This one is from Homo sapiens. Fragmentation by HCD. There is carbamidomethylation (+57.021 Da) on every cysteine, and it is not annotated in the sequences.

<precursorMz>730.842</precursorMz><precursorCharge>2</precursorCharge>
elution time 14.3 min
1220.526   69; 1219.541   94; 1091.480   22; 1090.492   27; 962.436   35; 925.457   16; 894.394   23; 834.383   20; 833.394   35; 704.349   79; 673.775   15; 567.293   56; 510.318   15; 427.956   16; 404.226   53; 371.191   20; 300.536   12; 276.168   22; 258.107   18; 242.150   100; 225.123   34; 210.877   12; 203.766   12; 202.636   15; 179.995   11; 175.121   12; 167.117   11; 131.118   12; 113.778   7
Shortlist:
  LQEQEEHYQTR: secure, 99%
Calculated mass: 1459.6692 Da; Intensity explained: 70%; Precursor neutral mass: 1459.669 Da
Peak assignments:
175.121 y1
276.168 y2
404.226 y3
567.293 y4
704.349 y5
833.394 y6
962.436 y7
1090.492 y8
1219.541 y9
242.150 b2
371.191 b3
894.394 b7
225.123 b2-17
258.107 internal QE